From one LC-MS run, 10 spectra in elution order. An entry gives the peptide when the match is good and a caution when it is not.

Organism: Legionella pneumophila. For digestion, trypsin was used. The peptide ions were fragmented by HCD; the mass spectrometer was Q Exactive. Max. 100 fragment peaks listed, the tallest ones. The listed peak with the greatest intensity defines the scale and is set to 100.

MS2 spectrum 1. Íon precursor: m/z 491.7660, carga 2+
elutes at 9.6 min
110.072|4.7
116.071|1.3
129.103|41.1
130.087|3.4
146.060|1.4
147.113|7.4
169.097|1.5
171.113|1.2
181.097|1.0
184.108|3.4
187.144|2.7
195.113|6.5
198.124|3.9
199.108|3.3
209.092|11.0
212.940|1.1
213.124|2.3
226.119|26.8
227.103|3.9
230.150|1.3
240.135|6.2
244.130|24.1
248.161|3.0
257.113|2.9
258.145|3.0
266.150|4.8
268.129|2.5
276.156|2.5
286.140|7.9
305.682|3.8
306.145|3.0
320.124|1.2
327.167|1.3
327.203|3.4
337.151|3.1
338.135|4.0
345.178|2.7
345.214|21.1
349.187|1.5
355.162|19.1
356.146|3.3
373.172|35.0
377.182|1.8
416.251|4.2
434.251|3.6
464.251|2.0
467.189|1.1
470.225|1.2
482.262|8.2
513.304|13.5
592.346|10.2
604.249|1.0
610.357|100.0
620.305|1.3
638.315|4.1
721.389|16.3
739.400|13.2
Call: DKEPPAPTK, high
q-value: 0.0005 | Cleavage: one end was not made by the enzyme | Stretches of unproven order: none
Peak assignments:
147.11 → y1
248.16 → y2
345.21 → y3
416.25 → y4
513.30 → y5
610.36 → y6
305.68 → y6 2+
739.40 → y7
434.25 → y8 2+
244.13 → b2
373.17 → b3
470.23 → b4
638.32 → b6
129.10 → y1-H2O
130.09 → y1-NH3
230.15 → y2-H2O
327.20 → y3-H2O
592.35 → y6-H2O
721.39 → y7-H2O
226.12 → b2-H2O
227.10 → b2-NH3
355.16 → b3-H2O
356.15 → b3-NH3
620.31 → b6-H2O
345.18 → a3
169.10 → internal-PA
171.11 → internal-PT-CO
181.10 → internal-PT-H2O
195.11 → internal-PP
199.11 → internal-PT
240.14 → internal-KE-H2O
258.15 → internal-KE
266.15 → internal-PPA
464.25 → internal-PPAPT

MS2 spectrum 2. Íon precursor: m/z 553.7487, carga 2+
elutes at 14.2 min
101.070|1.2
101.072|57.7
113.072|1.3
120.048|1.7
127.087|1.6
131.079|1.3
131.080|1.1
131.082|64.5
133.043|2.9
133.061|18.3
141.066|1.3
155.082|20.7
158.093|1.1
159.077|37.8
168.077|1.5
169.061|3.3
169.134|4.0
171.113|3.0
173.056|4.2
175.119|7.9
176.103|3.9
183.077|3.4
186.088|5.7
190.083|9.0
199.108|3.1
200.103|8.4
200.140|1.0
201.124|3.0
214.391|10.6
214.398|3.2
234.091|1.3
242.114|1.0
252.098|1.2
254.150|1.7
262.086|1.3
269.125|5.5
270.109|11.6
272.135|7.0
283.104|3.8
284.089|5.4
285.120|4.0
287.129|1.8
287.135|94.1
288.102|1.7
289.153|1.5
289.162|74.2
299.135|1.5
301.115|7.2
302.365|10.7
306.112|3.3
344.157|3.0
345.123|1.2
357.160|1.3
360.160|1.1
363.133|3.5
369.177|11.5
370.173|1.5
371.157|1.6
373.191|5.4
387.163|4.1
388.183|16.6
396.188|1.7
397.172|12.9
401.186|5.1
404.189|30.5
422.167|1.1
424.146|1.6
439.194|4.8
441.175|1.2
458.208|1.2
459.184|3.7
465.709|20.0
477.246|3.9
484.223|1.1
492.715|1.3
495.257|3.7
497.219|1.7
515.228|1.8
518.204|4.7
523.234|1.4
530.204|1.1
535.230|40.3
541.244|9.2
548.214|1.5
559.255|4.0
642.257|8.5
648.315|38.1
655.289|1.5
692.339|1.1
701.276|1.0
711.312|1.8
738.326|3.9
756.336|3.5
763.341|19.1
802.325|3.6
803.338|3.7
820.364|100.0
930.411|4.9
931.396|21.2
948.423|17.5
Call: SAQGDLMDNR, high
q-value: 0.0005 | Cleavage: one end was not made by the enzyme | Stretches of unproven order: S1-A2
Peak assignments:
175.12 → y1
289.16 → y2
404.19 → y3
535.23 → y4
648.32 → y5
763.34 → y6
820.36 → y7
948.42 → y8
159.08 → b2
287.14 → b3
344.16 → b4
459.18 → b5
158.09 → y1-NH3
272.14 → y2-NH3
387.16 → y3-NH3
518.20 → y4-NH3
803.34 → y7-NH3
930.41 → y8-H2O
931.40 → y8-NH3
465.71 → y8-H2O 2+
141.07 → b2-H2O
269.13 → b3-H2O
270.11 → b3-NH3
441.18 → b5-H2O
131.08 → a2
173.06 → internal-GD
186.09 → internal-QG
200.10 → internal-AQ
301.12 → internal-QGD
360.16 → internal-DLM
101.07 → imm(Q)

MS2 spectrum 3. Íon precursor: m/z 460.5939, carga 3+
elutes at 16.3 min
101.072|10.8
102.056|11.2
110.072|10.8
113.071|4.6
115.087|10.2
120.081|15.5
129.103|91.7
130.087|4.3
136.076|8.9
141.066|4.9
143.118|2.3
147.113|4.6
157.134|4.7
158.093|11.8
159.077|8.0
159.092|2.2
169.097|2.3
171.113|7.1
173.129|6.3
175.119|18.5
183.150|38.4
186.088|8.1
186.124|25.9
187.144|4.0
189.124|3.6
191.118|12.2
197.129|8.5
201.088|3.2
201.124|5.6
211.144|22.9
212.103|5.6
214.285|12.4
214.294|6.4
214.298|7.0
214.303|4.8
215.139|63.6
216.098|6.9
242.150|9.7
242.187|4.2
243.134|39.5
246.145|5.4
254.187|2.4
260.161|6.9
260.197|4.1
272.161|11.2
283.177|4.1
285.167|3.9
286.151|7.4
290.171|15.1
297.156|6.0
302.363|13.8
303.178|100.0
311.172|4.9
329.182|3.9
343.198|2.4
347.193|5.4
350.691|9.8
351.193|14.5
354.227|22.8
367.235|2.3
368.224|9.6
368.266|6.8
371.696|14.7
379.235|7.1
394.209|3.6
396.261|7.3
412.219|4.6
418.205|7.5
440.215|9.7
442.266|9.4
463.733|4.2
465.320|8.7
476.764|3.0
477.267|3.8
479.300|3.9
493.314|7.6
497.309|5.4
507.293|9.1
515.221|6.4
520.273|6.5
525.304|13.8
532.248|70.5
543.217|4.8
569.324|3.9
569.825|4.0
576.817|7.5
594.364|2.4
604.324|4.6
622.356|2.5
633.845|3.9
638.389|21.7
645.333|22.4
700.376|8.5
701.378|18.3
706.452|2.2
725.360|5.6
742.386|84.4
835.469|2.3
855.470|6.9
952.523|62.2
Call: LEGKPLPINDQR, high
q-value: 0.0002 | Cleavage: one end was not made by the enzyme | Stretches of unproven order: G3-K4
Peak assignments:
175.12 → y1
303.18 → y2
418.21 → y3
532.25 → y4
645.33 → y5
742.39 → y6
371.70 → y6 2+
855.47 → y7
952.52 → y8
476.76 → y8 2+
569.32 → y10 2+
633.85 → y11 2+
243.13 → b2
525.30 → b5
638.39 → b6
368.22 → b7 2+
158.09 → y1-NH3
285.17 → y2-H2O
286.15 → y2-NH3
515.22 → y4-NH3
725.36 → y6-NH3
507.29 → b5-H2O
215.14 → a2
272.16 → a3
497.31 → a5
183.15 → internal-PL-CO
186.12 → internal-GK
211.14 → internal-PL
283.18 → internal-GKP
396.26 → internal-GKPL
412.22 → internal-EGKP
440.22 → internal-PIND
101.07 → imm(Q)
102.06 → imm(E)
569.83 → y10 2+ M+1

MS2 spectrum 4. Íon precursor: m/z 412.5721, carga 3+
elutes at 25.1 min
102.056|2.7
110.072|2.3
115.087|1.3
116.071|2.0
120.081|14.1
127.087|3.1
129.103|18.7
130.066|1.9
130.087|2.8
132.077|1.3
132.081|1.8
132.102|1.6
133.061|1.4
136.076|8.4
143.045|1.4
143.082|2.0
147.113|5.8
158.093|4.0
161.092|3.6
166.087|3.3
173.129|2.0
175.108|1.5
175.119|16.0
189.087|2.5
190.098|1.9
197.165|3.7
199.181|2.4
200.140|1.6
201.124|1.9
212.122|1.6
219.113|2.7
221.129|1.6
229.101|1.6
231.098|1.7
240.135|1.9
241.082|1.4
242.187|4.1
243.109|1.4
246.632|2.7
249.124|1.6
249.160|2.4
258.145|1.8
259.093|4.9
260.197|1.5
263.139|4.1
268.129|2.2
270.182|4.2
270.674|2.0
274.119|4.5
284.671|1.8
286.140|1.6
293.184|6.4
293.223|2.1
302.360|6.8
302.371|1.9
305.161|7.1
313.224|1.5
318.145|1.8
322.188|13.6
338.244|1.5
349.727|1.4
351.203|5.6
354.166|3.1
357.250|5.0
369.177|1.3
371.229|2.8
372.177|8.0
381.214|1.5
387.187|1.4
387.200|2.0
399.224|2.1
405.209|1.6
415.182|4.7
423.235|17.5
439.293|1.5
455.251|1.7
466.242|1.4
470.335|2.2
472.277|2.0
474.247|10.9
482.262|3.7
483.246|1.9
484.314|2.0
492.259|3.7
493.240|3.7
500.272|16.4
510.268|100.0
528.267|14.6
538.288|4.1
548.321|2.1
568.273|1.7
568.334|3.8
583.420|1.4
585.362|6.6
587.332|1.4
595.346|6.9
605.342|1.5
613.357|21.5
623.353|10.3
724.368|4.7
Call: IKEELISTFR, high
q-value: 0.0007 | Cleavage: one end was not made by the enzyme | Stretches of unproven order: I1-K2
Peak assignments:
175.12 → y1
322.19 → y2
423.24 → y3
212.12 → y3 2+
510.27 → y4
623.35 → y5
242.19 → b2
371.23 → b3
500.27 → b4
613.36 → b5
158.09 → y1-NH3
305.16 → y2-NH3
492.26 → y4-H2O
493.24 → y4-NH3
246.63 → y4-H2O 2+
605.34 → y5-H2O
482.26 → b4-H2O
483.25 → b4-NH3
595.35 → b5-H2O
472.28 → a4
585.36 → a5
161.09 → internal-ST-CO
173.13 → internal-IS-CO
189.09 → internal-ST
201.12 → internal-IS
221.13 → internal-TF-CO
231.10 → internal-EE-CO
240.14 → internal-KE-H2O
241.08 → internal-EE-H2O
249.12 → internal-TF
258.15 → internal-KE
259.09 → internal-EE
354.17 → internal-EEL-H2O
369.18 → internal-KEE-H2O
372.18 → internal-EEL
387.19 → internal-KEE
102.06 → imm(E)
120.08 → imm(F)

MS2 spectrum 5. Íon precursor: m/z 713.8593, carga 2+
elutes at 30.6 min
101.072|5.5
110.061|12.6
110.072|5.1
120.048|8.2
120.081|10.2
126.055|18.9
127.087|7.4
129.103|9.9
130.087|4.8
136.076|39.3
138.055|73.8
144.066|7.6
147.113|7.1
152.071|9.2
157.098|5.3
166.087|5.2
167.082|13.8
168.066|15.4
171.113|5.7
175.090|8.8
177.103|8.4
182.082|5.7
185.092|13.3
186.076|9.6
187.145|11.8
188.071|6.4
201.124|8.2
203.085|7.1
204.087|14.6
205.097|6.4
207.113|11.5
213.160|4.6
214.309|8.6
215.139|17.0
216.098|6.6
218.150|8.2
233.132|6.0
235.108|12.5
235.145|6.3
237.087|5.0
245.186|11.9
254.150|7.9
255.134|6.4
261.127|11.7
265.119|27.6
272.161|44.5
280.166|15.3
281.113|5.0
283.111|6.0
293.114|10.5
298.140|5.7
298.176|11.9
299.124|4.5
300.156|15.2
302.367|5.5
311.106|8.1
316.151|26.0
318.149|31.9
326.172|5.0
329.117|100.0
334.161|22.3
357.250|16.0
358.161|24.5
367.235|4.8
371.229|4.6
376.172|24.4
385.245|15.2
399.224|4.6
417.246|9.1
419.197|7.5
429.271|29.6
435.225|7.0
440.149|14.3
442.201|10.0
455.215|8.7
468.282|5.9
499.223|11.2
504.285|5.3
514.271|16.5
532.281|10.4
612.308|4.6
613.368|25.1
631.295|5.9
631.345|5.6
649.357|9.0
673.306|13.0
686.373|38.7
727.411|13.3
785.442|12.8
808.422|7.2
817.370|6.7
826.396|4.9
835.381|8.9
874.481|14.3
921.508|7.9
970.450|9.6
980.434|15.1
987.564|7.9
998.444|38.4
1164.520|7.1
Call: YEM(+15.99)LFNPVAQAK, fairly high
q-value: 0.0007 | Cleavage: one end was not made by the enzyme | Stretches of unproven order: Y1-E2, P7-V8, A9-Q10
Peak assignments:
147.11 → y1
218.15 → y2
417.25 → y4
613.37 → y6
727.41 → y7
874.48 → y8
987.56 → y9
293.11 → b2
440.15 → b3
129.10 → y1-H2O
130.09 → y1-NH3
201.12 → y2-NH3
265.12 → a2
101.07 → imm(Q)
120.08 → imm(F)
136.08 → imm(Y)

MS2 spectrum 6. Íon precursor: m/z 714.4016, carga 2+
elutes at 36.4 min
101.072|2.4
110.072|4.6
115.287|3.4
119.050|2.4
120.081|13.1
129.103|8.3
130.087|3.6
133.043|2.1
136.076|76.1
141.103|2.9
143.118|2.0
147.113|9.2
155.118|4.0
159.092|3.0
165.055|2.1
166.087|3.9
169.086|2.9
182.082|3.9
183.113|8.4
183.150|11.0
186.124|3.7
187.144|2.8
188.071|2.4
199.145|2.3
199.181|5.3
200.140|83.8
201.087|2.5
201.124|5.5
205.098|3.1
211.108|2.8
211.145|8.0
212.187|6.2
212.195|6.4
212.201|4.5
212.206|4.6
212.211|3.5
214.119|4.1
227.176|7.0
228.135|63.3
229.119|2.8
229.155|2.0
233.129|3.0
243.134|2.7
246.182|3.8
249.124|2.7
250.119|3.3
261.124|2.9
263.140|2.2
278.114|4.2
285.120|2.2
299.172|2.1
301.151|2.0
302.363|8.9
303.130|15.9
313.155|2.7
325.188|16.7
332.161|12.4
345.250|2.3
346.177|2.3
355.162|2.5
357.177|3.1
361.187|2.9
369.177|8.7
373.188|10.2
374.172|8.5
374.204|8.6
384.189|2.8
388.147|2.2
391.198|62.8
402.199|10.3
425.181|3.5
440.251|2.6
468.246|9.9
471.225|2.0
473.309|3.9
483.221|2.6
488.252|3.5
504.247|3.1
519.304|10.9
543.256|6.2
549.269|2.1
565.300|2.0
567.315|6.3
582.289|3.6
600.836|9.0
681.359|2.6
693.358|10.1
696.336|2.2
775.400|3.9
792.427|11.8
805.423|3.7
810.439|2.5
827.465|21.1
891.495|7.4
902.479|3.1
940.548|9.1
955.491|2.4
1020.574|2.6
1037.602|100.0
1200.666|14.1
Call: NLYPLNPE(+14.02)QVVK, fairly high
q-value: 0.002 | Stretches of unproven order: N1-L2, N6-E8
Peak assignments:
147.11 → y1
246.18 → y2
345.25 → y3
473.31 → y4
827.47 → y7
940.55 → y8
1037.60 → y9
519.30 → y9 2+
1200.67 → y10
600.84 → y10 2+
228.14 → b2
391.20 → b3
488.25 → b4
955.49 → b8
129.10 → y1-H2O
130.09 → y1-NH3
229.16 → y2-NH3
810.44 → y7-NH3
1020.57 → y9-NH3
211.11 → b2-NH3
373.19 → b3-H2O
374.17 → b3-NH3
471.23 → b4-NH3
200.14 → a2
183.15 → internal-PL-CO
199.15 → internal-VV
211.15 → internal-PL
233.13 → internal-YP-CO
261.12 → internal-YP
325.19 → internal-PLN
355.16 → internal-NPE(+14.02)
369.18 → internal-PE(+14.02)Q
468.25 → internal-LNPE(+14.02)
483.22 → internal-NPE(+14.02)Q
565.30 → internal-PLNPE(+14.02)
567.32 → internal-PE(+14.02)QVV
693.36 → internal-PLNPE(+14.02)Q
101.07 → imm(Q)
136.08 → imm(Y)

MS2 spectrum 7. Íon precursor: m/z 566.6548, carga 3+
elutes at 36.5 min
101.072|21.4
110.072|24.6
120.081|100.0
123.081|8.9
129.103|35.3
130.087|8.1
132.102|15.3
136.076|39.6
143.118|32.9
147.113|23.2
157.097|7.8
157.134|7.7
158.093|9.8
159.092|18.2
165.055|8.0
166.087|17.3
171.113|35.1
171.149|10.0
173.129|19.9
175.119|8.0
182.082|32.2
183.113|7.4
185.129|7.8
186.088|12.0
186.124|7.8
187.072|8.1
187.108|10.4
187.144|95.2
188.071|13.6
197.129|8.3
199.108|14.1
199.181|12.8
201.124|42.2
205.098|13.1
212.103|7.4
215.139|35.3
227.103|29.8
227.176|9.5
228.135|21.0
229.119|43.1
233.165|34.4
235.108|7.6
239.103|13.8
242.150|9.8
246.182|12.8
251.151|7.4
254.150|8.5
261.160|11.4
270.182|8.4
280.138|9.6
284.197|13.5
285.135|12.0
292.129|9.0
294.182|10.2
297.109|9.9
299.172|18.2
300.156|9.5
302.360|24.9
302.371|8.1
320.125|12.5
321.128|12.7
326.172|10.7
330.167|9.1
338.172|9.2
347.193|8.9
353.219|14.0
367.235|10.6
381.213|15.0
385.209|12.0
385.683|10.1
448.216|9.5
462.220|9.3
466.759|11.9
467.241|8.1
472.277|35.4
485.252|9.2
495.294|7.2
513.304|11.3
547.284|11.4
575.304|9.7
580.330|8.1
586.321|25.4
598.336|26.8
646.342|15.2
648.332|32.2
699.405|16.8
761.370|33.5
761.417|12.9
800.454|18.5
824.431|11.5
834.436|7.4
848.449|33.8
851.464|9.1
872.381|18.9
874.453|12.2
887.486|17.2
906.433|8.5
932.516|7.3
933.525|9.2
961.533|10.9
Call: TLQGLINASTINPEVK, high
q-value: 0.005 | Stretches of unproven order: T1-L2, Q3-L5, I6-A8, P13-E14
Peak assignments:
147.11 → y1
246.18 → y2
472.28 → y4
586.32 → y5
699.41 → y6
800.45 → y7
887.49 → y8
215.14 → b2
513.30 → b5
129.10 → y1-H2O
130.09 → y1-NH3
197.13 → b2-H2O
326.17 → b3-NH3
495.29 → b5-H2O
187.14 → a2
101.07 → imm(Q)

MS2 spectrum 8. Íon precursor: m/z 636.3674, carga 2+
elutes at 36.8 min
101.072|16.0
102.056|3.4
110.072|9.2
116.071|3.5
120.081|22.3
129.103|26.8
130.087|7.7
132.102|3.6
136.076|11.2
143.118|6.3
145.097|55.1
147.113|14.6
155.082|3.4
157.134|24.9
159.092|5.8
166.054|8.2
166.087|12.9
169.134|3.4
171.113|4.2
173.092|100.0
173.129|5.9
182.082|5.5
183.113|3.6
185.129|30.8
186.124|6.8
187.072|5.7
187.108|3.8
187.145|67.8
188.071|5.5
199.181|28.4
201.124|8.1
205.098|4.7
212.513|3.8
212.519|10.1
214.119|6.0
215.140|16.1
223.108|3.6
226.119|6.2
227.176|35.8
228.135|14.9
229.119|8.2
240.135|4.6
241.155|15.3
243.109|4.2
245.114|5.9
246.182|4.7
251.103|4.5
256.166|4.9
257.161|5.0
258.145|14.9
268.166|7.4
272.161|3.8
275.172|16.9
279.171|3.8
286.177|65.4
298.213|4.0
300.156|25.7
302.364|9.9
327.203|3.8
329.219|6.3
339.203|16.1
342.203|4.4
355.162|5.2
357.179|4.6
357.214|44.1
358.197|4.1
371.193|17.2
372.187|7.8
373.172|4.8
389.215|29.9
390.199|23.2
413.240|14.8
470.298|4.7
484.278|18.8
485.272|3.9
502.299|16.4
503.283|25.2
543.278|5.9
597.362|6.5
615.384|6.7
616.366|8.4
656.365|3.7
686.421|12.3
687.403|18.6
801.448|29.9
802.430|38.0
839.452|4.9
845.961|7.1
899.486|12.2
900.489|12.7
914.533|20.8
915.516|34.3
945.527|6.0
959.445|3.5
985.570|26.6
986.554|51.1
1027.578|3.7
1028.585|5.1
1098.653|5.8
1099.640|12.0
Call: TAIAIDAIIN(+0.98)QK, high
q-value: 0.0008 | Stretches of unproven order: T1-A2
Peak assignments:
147.11 → y1
275.17 → y2
390.20 → y3
503.28 → y4
616.37 → y5
687.40 → y6
802.43 → y7
915.52 → y8
986.55 → y9
1099.64 → y10
173.09 → b2
286.18 → b3
357.21 → b4
470.30 → b5
656.37 → b7
129.10 → y1-H2O
130.09 → y1-NH3
257.16 → y2-H2O
258.15 → y2-NH3
372.19 → y3-H2O
373.17 → y3-NH3
485.27 → y9-NH3 2+
155.08 → b2-H2O
268.17 → b3-H2O
339.20 → b4-H2O
145.10 → a2
329.22 → a4
157.13 → internal-AI-CO
185.13 → internal-AI
187.07 → internal-DA
199.18 → internal-II-CO
201.12 → internal-ID-CO
227.18 → internal-II
229.12 → internal-ID
256.17 → internal-AIA
298.21 → internal-IAI
300.16 → internal-AID
342.20 → internal-IIN(+0.98)
357.18 → internal-IN(+0.98)Q
371.19 → internal-AIDA
413.24 → internal-IAID
101.07 → imm(Q)

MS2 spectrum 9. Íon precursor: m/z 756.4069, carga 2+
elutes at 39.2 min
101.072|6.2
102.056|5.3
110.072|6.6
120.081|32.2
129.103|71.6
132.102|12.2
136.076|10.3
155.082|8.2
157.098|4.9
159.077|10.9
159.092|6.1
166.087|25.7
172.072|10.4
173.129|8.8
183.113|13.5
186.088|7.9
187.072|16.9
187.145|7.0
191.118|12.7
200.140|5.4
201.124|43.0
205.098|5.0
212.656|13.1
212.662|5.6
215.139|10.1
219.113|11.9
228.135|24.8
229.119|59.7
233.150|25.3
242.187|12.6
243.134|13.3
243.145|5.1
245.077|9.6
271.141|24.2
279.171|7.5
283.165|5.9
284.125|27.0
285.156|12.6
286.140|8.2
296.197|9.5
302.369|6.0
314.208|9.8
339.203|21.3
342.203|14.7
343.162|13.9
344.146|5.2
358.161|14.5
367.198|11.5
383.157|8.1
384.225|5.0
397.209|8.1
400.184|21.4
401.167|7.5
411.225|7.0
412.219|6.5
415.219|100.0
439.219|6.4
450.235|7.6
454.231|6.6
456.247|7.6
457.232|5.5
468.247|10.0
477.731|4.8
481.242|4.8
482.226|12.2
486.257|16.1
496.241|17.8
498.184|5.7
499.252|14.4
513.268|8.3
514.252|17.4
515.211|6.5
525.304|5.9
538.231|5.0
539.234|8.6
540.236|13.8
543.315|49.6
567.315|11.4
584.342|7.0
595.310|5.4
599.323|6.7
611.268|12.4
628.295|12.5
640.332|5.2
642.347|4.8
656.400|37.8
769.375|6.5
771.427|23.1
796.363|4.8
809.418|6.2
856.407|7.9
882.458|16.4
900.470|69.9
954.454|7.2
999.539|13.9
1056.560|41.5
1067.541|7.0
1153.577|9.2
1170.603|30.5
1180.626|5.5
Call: LDINGVEDLKPGEL, high
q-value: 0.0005 | Cleavage: one end was not made by the enzyme | Stretches of unproven order: L1-D2, P11-E13
Peak assignments:
132.10 → y1
415.22 → y4
543.32 → y5
656.40 → y6
771.43 → y7
900.47 → y8
999.54 → y9
1056.56 → y10
1170.60 → y11
642.35 → y12 2+
229.12 → b2
342.20 → b3
456.25 → b4
513.27 → b5
856.41 → b8
243.13 → y2-H2O
397.21 → y4-H2O
525.30 → y5-H2O
882.46 → y8-H2O
1153.58 → y11-NH3
439.22 → b4-NH3
496.24 → b5-NH3
595.31 → b6-NH3
201.12 → a2
314.21 → a3
129.10 → internal-GV-CO
155.08 → internal-PG
157.10 → internal-GV
159.08 → internal-GE-CO
172.07 → internal-NG
187.07 → internal-GE
200.14 → internal-IN-CO
228.14 → internal-IN
242.19 → internal-LK
245.08 → internal-ED
271.14 → internal-NGV
284.13 → internal-PGE
285.16 → internal-ING
286.14 → internal-GVE
343.16 → internal-DIN
344.15 → internal-VED
358.16 → internal-EDL
384.23 → internal-INGV
400.18 → internal-DING
401.17 → internal-GVED
412.22 → internal-KPGE
457.23 → internal-VEDL
486.26 → internal-EDLK
102.06 → imm(E)

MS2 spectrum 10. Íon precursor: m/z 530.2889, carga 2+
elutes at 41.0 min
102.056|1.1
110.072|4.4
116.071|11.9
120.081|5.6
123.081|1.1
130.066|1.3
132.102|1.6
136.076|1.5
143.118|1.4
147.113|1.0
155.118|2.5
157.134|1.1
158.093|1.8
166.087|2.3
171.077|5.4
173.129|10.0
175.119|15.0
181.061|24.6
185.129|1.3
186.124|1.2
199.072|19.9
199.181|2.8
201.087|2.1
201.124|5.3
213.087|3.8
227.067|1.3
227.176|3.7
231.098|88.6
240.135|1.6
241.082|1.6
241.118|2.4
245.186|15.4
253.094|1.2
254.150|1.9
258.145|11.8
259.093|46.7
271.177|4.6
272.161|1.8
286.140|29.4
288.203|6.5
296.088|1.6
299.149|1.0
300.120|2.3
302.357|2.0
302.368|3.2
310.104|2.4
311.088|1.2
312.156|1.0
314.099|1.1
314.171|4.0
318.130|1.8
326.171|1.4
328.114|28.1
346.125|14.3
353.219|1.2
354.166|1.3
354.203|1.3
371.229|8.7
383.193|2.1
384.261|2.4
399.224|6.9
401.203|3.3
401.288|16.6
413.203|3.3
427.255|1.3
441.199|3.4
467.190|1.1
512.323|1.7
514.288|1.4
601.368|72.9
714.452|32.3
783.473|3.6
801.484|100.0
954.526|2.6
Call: no peptide assigned